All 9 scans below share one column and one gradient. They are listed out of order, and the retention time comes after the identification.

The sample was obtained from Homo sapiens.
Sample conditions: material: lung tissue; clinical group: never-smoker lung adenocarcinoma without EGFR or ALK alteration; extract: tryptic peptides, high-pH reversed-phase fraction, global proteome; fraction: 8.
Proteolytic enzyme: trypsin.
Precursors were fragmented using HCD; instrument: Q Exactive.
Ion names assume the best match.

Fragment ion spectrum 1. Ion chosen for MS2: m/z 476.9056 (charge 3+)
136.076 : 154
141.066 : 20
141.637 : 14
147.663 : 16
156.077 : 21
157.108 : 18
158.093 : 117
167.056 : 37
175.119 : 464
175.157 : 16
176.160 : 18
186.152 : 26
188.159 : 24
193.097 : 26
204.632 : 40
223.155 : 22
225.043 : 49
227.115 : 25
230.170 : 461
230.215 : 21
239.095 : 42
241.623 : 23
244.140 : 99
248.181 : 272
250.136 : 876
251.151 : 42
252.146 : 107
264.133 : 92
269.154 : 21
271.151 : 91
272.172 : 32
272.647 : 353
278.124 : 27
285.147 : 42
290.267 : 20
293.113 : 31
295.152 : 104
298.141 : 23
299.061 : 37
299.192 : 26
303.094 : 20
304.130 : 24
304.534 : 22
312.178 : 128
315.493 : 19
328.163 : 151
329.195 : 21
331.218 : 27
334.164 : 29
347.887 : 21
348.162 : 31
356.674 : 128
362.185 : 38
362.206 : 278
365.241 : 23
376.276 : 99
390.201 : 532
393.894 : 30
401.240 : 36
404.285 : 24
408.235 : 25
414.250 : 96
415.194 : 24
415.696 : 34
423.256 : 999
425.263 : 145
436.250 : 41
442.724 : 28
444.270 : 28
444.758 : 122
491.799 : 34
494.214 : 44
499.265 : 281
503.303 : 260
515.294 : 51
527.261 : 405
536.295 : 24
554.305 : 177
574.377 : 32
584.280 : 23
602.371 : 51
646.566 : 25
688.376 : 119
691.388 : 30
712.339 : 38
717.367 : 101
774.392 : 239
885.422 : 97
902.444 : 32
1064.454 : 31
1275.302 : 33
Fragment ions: imm Y at 136.076 | y1-H2O at 157.108 | y1-NH3 at 158.093 | y1 at 175.119 | int(LH-CO) at 223.155 | whole tag at 230.170 | int(LH) at 251.151 | b2++ at 264.133 | int(YE) at 293.113 | y2-NH3 at 295.152 | y2 at 312.178 | b3++ at 328.163 | b4-NH3++ at 348.162 | b4++ at 356.674 | a1 at 362.206 | b1 at 390.201 | y3-NH3 at 408.235 | y3 at 425.263 | y7-H2O++ at 442.724 | b6-NH3++ at 494.214 | a2 at 499.265 | b2 at 527.261 | y4-H2O at 536.295 | y4 at 554.305 | b4 at 712.339 | y5 at 717.367 | y6 at 774.392 | y7-NH3 at 885.422 | y7 at 902.444
Possible identities:
1. (tmt)-C(cam)HQGYELHR, probability 99%
tR = 70.3 min

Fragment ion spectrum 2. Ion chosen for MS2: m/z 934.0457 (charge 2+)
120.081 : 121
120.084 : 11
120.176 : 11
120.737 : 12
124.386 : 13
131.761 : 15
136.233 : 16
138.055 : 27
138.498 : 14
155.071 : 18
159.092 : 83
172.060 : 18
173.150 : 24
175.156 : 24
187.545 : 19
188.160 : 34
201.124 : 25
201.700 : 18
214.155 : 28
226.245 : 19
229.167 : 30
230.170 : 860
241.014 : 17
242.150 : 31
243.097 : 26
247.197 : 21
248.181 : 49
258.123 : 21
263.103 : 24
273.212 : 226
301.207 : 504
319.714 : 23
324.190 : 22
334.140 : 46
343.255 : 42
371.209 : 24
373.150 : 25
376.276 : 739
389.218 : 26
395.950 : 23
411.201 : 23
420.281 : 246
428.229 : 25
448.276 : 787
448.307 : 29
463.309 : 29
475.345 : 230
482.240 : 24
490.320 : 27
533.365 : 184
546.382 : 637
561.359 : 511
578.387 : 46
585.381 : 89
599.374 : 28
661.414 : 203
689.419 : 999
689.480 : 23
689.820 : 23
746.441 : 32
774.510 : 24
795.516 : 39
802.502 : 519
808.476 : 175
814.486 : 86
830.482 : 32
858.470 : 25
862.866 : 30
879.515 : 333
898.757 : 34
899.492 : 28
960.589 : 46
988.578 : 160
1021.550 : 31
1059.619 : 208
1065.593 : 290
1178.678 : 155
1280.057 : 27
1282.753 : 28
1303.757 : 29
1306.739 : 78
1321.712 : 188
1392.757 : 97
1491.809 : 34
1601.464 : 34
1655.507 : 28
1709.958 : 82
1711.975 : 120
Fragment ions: imm F at 120.081 | imm W at 159.092 | int(IQ-CO) at 214.155 | whole tag at 230.170 | int(IQ) at 242.150 | int(WA) at 258.123 | int(FD) at 263.103 | a1 at 273.212 | b1 at 301.207 | int(AFD) at 334.140 | int(LWA) at 371.209 | y1 at 376.276 | int(FIQ) at 389.218 | a2 at 420.281 | int(QLW) at 428.229 | b2 at 448.276 | y2 at 475.345 | a3 at 533.365 | y3 at 546.382 | b3 at 561.359 | y4 at 661.414 | b4 at 689.419 | a5 at 774.510 | b5 at 802.502 | y5 at 808.476 | y6 at 879.515 | a6 at 960.589 | b6 at 988.578 | b7 at 1059.619 | y7 at 1065.593 | y8 at 1178.678 | y9 at 1306.739 | b9 at 1321.712 | b10 at 1392.757 | b11 at 1491.809
Possible identities:
1. (tmt)-AFIQLWAFDAVK(tmt), probability 99%
tR = 178.9 min

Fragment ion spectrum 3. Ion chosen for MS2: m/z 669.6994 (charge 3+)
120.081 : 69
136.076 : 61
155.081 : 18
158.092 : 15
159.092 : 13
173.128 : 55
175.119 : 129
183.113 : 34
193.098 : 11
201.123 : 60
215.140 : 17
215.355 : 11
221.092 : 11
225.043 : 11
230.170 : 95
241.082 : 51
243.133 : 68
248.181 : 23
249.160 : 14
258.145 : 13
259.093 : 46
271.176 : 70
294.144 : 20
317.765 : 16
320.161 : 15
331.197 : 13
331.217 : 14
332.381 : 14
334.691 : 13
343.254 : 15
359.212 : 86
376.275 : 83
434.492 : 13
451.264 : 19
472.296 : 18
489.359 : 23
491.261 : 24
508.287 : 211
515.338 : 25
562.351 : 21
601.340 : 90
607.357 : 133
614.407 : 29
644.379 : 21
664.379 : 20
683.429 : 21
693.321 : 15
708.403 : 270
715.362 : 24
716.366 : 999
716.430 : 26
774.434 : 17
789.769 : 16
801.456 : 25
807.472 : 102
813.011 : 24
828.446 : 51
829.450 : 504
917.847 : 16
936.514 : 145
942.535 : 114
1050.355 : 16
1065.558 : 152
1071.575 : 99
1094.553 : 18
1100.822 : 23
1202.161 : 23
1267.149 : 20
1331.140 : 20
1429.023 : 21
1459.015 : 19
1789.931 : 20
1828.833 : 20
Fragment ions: imm Y at 136.076 | y1-NH3 at 158.092 | int(VT-CO) at 173.128 | y1 at 175.119 | int(VT-H2O) at 183.113 | int(GY-CO) at 193.098 | int(VT) at 201.123 | int(IE-CO) at 215.140 | int(GY) at 221.092 | whole tag at 230.170 | int(EE-H2O) at 241.082 | int(IE) at 243.133 | int(TVG) at 258.145 | int(EE) at 259.093 | y2-NH3 at 271.176 | int(VGY) at 320.161 | a1 at 331.217 | b1 at 359.212 | y3 at 451.264 | b2 at 472.296 | y4-NH3 at 491.261 | y4 at 508.287 | b3 at 601.340 | y5 at 607.357 | y6 at 708.403 | b4 at 716.366 | a5 at 801.456 | y7 at 807.472 | b5 at 829.450 | y8 at 936.514 | b6 at 942.535 | y9 at 1065.558 | b7 at 1071.575
Possible identities:
1. (tmt)-EIEDIIEEVTVGYIR, probability 99%
tR = 180.8 min

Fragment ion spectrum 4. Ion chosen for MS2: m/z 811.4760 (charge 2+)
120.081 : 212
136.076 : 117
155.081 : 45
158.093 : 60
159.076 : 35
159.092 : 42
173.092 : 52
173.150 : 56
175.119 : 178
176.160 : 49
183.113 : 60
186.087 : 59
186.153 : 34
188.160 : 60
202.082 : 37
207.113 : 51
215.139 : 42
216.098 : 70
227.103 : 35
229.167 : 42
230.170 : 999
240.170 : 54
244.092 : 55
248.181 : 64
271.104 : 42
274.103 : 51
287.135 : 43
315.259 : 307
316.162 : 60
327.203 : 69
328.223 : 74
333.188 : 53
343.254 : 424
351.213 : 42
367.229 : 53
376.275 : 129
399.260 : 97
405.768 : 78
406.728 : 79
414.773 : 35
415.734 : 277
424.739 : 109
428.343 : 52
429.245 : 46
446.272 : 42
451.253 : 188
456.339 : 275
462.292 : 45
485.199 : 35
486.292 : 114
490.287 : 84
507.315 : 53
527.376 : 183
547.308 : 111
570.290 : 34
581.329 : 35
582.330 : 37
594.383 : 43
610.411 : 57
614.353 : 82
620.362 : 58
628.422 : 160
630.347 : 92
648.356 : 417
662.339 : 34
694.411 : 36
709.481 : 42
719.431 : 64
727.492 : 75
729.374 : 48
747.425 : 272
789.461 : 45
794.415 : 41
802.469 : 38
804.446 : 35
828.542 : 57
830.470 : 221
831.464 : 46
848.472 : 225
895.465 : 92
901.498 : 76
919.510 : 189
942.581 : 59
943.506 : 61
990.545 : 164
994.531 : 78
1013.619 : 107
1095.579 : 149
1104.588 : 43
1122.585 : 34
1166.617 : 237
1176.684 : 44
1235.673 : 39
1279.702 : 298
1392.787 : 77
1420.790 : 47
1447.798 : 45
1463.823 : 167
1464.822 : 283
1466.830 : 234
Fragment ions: imm Y at 136.076 | y1-NH3 at 158.093 | y1 at 175.119 | whole tag at 230.170 | int(TNA) at 287.135 | a1 at 315.259 | y3-NH3 at 316.162 | y3 at 333.188 | b1 at 343.254 | a2 at 428.343 | y4-NH3 at 429.245 | y4 at 446.272 | b2 at 456.339 | b3 at 527.376 | b4-H2O at 610.411 | b4 at 628.422 | b5-H2O at 709.481 | b5 at 727.492 | y7 at 794.415 | parent-H2O++ at 802.469 | b6 at 828.542 | y8 at 895.465 | b7 at 942.581 | y9 at 994.531 | b8 at 1013.619 | y10 at 1095.579 | y11 at 1166.617 | b9 at 1176.684 | y12 at 1279.702
Possible identities:
1. (tmt)-LLATVTNAYLGTR, probability 99%
tR = 165.6 min

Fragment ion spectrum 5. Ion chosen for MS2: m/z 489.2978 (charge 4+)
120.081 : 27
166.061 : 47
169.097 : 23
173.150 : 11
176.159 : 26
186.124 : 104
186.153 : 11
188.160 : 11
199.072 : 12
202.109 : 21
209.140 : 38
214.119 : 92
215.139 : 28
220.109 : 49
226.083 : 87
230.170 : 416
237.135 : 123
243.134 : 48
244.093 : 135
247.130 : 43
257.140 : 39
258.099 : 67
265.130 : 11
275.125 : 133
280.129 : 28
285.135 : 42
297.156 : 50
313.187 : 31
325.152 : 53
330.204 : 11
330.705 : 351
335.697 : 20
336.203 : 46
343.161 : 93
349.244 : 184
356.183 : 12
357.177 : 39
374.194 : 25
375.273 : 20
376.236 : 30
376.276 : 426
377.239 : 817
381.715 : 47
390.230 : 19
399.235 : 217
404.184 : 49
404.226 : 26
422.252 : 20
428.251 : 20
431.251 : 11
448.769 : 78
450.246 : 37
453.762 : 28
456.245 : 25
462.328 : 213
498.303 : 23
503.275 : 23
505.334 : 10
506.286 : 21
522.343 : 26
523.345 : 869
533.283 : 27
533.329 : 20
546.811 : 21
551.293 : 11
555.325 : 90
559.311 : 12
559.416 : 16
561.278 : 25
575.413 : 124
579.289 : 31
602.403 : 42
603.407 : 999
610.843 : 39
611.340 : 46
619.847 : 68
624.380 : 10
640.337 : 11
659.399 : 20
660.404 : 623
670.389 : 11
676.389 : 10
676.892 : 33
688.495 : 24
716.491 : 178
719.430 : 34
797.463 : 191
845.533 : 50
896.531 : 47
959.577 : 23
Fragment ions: imm F at 120.081 | int(NV-CO) at 186.124 | int(VH-CO) at 209.140 | int(NV) at 214.119 | int(LE-CO) at 215.139 | int(EN-H2O) at 226.083 | whole tag at 230.170 | int(VH) at 237.135 | int(LE) at 243.134 | int(EN) at 244.093 | int(HH-CO) at 247.130 | int(HF-CO) at 257.140 | int(HH) at 275.125 | int(HF) at 285.135 | int(NVV) at 313.187 | int(ENV-H2O) at 325.152 | y3++ at 330.705 | int(VVH) at 336.203 | int(ENV) at 343.161 | a1 at 349.244 | int(LEN) at 357.177 | int(VHH) at 374.194 | y1 at 376.276 | b1 at 377.239 | y4++ at 399.235 | y5++ at 448.769 | int(NVVH) at 450.246 | int(LENV) at 456.245 | a2 at 462.328 | y6++ at 498.303 | y2-H2O at 505.334 | y2 at 523.345 | y7-NH3++ at 546.811 | y7++ at 555.325 | a3 at 575.413 | b3 at 603.407 | y8-H2O++ at 610.843 | y8-H2O++ iso1 at 611.340 | y8++ at 619.847 | y3 at 660.404 | y9++ at 676.389 | a4 at 688.495 | b4 at 716.491 | y4 at 797.463 | b5 at 845.533 | y5 at 896.531 | b6 at 959.577
Possible identities:
1. (tmt)-FLLLENVVHHFK(tmt), probability 99%
tR = 165.5 min

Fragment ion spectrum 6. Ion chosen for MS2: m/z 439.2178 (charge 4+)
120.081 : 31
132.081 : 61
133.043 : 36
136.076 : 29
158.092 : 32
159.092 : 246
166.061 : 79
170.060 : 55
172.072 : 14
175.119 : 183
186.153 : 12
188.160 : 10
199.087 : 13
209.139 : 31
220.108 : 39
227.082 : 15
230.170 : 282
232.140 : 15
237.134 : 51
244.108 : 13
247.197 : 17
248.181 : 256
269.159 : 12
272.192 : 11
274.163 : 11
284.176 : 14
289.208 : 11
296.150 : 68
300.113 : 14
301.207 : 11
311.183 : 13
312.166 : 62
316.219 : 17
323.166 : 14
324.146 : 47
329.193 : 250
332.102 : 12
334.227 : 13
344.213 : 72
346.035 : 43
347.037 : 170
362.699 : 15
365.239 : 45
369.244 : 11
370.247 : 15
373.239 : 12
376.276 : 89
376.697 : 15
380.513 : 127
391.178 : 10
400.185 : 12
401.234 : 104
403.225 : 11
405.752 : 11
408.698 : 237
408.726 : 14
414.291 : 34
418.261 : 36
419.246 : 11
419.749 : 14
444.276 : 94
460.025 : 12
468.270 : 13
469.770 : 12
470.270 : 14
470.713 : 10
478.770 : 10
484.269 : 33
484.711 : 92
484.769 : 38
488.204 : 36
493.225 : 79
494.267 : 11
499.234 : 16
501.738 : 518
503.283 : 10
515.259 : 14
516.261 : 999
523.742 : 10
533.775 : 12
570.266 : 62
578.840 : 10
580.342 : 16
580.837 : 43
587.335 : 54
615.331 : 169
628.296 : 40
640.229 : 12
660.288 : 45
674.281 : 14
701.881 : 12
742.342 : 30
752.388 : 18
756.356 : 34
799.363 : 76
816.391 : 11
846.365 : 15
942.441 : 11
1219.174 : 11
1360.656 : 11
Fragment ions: imm C(cam) at 133.043 | y1-NH3 at 158.092 | imm W at 159.092 | int(GN) at 172.072 | y1 at 175.119 | int(VH-CO) at 209.139 | whole tag at 230.170 | y2 at 232.140 | int(VH) at 237.134 | int(WG) at 244.108 | int(HW-CO) at 296.150 | y3-H2O at 311.183 | y3-NH3 at 312.166 | a1 at 316.219 | y5++ at 323.166 | int(HW) at 324.146 | y3 at 329.193 | int(GNC(cam)) at 332.102 | b1 at 344.213 | a2 at 373.239 | b5++ at 376.697 | y9+++ at 380.513 | y7-NH3++ at 400.185 | b2 at 401.234 | y7++ at 408.698 | y4-NH3 at 468.270 | int(GNC(cam)R) at 488.204 | y8-NH3++ at 493.225 | b3-NH3 at 499.234 | y8++ at 501.738 | b3 at 516.261 | y9++ at 570.266 | a4 at 587.335 | b4 at 615.331 | y5-NH3 at 628.296 | y6-NH3 at 742.342 | b5 at 752.388 | y7-NH3 at 799.363 | y7 at 816.391
Possible identities:
1. (tmt)-NGDVHWGNC(cam)RPGR, probability 99%
tR = 83.1 min

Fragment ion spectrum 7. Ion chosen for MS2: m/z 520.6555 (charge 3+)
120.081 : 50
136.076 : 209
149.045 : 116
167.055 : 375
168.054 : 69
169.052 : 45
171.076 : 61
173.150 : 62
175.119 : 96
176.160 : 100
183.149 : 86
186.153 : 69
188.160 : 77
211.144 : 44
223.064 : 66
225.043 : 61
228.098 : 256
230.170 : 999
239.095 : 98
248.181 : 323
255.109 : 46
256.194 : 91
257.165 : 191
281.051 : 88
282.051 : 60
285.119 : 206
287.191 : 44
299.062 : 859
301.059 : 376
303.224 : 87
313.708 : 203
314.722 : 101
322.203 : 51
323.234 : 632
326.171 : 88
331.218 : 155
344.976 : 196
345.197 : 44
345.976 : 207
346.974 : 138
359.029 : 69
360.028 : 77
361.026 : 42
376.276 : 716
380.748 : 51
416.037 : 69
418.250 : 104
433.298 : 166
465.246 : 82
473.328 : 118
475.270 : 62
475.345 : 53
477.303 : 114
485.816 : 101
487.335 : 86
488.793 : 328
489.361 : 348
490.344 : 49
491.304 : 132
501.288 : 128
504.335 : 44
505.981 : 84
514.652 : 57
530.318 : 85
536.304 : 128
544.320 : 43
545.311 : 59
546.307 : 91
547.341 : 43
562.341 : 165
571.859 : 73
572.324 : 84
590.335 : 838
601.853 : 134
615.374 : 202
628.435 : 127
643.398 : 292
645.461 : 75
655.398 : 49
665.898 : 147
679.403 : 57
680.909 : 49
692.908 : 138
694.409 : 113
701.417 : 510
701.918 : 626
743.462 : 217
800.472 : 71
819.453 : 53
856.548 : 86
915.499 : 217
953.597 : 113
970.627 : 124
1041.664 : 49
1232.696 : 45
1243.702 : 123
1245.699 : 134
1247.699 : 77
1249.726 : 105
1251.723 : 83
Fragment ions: whole tag at 230.170 | a1 at 303.224 | y3-NH3++ at 314.722 | y3++ at 323.234 | int(PLD) at 326.171 | b1 at 331.218 | y1 at 376.276 | y4++ at 380.748 | b2 at 418.250 | y6-NH3++ at 477.303 | y6++ at 485.816 | y2 at 489.361 | a3 at 491.304 | b3-H2O at 501.288 | parent-H2O+++ at 514.652 | b8++ at 536.304 | a4 at 562.341 | y8++ at 571.859 | b4-H2O at 572.324 | b4 at 590.335 | y9++ at 615.374 | y3-NH3 at 628.435 | y3 at 645.461 | y4-NH3 at 743.462 | b6 at 800.472 | y5-NH3 at 856.548 | b7 at 915.499 | y6-NH3 at 953.597 | y6 at 970.627 | y7 at 1041.664
Possible identities:
1. (tmt)-TSTAPLDRLK(tmt), probability 99%
tR = 113.9 min

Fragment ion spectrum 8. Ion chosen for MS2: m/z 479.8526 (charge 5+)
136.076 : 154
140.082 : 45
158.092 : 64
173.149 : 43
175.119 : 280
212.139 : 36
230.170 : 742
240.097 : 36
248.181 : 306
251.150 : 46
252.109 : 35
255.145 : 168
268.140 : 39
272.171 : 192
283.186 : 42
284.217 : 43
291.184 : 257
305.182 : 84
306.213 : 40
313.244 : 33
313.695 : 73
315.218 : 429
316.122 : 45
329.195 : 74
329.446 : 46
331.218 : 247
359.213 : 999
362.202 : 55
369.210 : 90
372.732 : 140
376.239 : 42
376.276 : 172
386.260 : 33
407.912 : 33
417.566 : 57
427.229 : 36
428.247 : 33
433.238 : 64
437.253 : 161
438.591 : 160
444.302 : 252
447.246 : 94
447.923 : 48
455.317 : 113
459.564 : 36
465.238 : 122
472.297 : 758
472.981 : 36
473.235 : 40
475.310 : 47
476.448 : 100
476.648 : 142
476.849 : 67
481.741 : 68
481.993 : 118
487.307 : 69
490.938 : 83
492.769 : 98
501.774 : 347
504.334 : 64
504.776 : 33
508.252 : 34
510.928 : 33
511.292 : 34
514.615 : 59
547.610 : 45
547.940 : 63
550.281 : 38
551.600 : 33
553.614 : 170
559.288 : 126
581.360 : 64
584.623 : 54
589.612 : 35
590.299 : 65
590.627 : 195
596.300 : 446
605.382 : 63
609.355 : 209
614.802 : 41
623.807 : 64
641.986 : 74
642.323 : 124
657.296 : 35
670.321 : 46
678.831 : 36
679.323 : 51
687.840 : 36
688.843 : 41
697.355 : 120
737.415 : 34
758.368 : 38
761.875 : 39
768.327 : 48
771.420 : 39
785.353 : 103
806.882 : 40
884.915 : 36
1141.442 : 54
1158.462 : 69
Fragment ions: y1-NH3 at 158.092 | y1 at 175.119 | whole tag at 230.170 | int(IH) at 251.150 | y2-NH3 at 255.145 | y2 at 272.171 | b3++ at 305.182 | y3++ at 315.218 | a1 at 331.218 | b1 at 359.213 | b4++ at 369.210 | y4++ at 372.732 | y5-H2O++ at 428.247 | b5++ at 433.238 | y5++ at 437.253 | a2 at 444.302 | int(K(tmt)P) at 455.317 | b9+++ at 465.238 | b2 at 472.297 | parent-NH3^5 at 476.448 | parent-NH3^5 iso1 at 476.648 | parent-NH3^5 iso2 at 476.849 | y6-H2O++ at 492.769 | y6++ at 501.774 | b10+++ at 508.252 | y10+++ at 510.928 | b6++ at 511.292 | y7-H2O++ at 550.281 | y11+++ at 553.614 | y7++ at 559.288 | a3 at 581.360 | b12+++ at 589.612 | y12+++ at 596.300 | b3 at 609.355 | y8-H2O++ at 614.802 | y8++ at 623.807 | y13+++ at 641.986 | y13+++ iso1 at 642.323 | y9-H2O++ at 678.831 | y9-NH3++ at 679.323 | y9++ at 687.840 | b9-NH3++ at 688.843 | b9++ at 697.355 | b4 at 737.415 | b10++ at 761.875
Possible identities:
1. (tmt)-EIHQQRQEDEEDK(tmt)PR, probability 99%
tR = 73.3 min

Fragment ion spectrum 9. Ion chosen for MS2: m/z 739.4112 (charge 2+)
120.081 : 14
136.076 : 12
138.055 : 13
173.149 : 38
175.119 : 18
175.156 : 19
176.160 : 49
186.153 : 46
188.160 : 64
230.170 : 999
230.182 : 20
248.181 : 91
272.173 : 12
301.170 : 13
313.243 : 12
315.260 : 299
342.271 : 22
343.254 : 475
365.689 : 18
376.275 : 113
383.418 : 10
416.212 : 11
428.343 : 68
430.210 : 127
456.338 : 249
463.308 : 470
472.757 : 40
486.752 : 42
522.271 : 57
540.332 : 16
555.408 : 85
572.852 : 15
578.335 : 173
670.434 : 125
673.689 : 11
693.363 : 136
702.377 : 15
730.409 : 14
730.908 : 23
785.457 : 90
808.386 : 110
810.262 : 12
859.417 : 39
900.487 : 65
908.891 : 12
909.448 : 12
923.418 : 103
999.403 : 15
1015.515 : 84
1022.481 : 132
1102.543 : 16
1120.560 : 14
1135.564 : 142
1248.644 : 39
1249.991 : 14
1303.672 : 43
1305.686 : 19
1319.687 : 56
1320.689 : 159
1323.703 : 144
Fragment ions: whole tag at 230.170 | a1 at 315.260 | b1 at 343.254 | y1 at 376.275 | a2 at 428.343 | b2 at 456.338 | y2 at 463.308 | b3 at 555.408 | y3 at 578.335 | b4 at 670.434 | y4 at 693.363 | parent-H2O++ at 730.409 | parent-H2O++ iso1 at 730.908 | b5 at 785.457 | y5 at 808.386 | b6 at 900.487 | y6 at 923.418 | b7 at 1015.515 | y7 at 1022.481 | b8 at 1102.543 | y8 at 1135.564
Possible identities:
1. (tmt)-IIVDDDDSK(tmt), probability 99%
tR = 129.4 min